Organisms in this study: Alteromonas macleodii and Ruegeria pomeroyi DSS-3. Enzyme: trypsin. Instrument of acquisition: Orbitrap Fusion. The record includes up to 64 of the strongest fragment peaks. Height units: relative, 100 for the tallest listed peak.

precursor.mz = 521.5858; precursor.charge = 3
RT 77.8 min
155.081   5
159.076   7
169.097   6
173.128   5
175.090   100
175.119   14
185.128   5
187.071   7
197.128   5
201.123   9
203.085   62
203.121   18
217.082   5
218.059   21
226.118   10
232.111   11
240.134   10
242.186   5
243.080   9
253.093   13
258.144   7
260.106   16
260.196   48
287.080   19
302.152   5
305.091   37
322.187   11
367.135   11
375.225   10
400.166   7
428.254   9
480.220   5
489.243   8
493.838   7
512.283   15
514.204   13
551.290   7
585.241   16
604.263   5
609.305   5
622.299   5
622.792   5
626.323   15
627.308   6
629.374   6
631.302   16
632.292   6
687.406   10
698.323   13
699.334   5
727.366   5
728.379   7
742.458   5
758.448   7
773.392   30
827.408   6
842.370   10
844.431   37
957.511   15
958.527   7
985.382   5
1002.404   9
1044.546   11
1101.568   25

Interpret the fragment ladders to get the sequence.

Precursor neutral mass is 1561.736 Da (m/z 521.5858, charge state 3+).

Start at 19.018 (water plus a proton) and follow the y series from the C-terminus:
y2 260.196: +241.178 = maybe K + L/I; order not shown
y3 375.225: +115.029 = D
y4 512.283: +137.058 = H
y5 626.323: +114.040 = N
y6 773.392: +147.069 = F
y7 844.431: +71.039 = A
y8 957.511: +113.080 = L/I
y9 1044.546: +87.035 = S
y10 1101.568: +57.022 = G
Final y -> MH+: 461.17 = a gap that this step does not resolve

For the b series, read from the N-terminus and start from a proton (1.007):
b2 203.085: +202.078 = maybe A + M, or D + S, or T + T; order not shown
b3 302.152: +99.067 = V

Joining the ladders at b 302.152 and y 1101.568: 160.03 = C(+57.02)

What the steps support is [202.078 Da]VC[+57.0215]GSLAFNHD[241.178 Da]; they leave the rest open. Each L may be isoleucine.

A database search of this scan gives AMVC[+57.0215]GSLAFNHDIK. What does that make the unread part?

202.078 Da is AM, whose residues add up to 202.078.
241.178 Da is IK, whose residues add up to 241.179.
The whole peptide comes to 1561.738 Da, against 1561.736 measured.

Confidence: 99%
Annotation: internal SL-CO at 173.128, a2 at 175.090, internal LA at 185.128, internal SL at 201.123, b2 at 203.085, internal C[+57.0215]G at 218.059, internal VC[+57.0215]-CO at 232.111, internal GSL-H2O at 240.134, y2-H2O at 242.186, internal HD at 253.093, internal GSL at 258.144, internal VC[+57.0215] at 260.106, y2 at 260.196, internal C[+57.0215]GS-H2O at 287.080, b3 at 302.152, internal C[+57.0215]GS at 305.091, internal NHD at 367.135, y3 at 375.225, internal NHDI at 480.220, y4 at 512.283, internal FNHD at 514.204, y10^2 at 551.290, y5-NH3 at 609.305, y11-H2O^2 at 622.299, y11-NH3^2 at 622.792, y5 at 626.323, y11^2 at 631.302, y6 at 773.392, y7-NH3 at 827.408, y7 at 844.431, y8 at 957.511, y9 at 1044.546, y10 at 1101.568